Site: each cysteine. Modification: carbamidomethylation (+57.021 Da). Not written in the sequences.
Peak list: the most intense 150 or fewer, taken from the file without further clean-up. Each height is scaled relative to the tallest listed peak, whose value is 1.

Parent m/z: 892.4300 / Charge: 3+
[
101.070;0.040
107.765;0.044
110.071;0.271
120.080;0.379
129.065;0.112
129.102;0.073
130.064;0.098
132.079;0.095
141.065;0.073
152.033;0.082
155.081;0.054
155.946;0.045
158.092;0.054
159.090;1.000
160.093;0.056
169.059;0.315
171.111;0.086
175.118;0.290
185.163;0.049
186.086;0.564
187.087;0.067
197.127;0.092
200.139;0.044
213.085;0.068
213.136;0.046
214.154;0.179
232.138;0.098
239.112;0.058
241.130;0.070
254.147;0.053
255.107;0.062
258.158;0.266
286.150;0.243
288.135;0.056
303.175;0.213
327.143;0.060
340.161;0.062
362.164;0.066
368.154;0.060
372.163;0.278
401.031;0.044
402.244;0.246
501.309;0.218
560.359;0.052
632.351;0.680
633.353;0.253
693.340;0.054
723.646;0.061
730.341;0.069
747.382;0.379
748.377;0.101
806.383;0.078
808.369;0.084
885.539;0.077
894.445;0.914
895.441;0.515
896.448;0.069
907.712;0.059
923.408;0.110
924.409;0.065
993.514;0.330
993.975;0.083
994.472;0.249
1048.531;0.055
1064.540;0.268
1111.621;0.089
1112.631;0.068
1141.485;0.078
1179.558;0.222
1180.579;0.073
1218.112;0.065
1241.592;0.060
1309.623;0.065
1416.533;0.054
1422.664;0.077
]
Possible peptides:
- GQWVAFPTHTELEDAVFDMVVAGR (0.99)
Calculated mass: 2674.2850 Da; Precursor error: -6.3 ppm; Protein: Polyribonucleotide nucleotidyltransferase (pnp, Q8CJQ6); Protein positions: 166-189; Organism: Streptomyces coelicolor; Measured neutral mass: 2674.268 Da
Ion assignments:
immonium Q 101.070
immonium H 110.071
immonium F 120.080
internal AG 129.065
a2 158.092
immonium W 159.090
immonium W 13C 160.093
b2-NH3 169.059
internal VA 171.111
y1 175.118
b2 186.086
b2 13C 187.087
y2 232.138
internal TH 239.112
y3-NH3 286.150
y3 303.175
internal THT 340.161
internal HTE 368.154
b3 372.163
y4 402.244
y5 501.309
y6 632.351
y6 13C 633.353
y7-NH3 730.341
y7 747.382
b14²⁺ 806.383
y8 894.445
y8 13C 895.441
y8 13C2 896.448
y9 993.514
y18²⁺ 993.975
y10 1064.540
y11 1179.558
y23²⁺ 1309.623

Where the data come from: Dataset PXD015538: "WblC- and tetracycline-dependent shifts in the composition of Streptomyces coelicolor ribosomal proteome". The sample originates from Streptomyces coelicolor A3(2). The sample was digested using trypsin. Note that the data were acquired on Q Exactive with HCD fragmentation.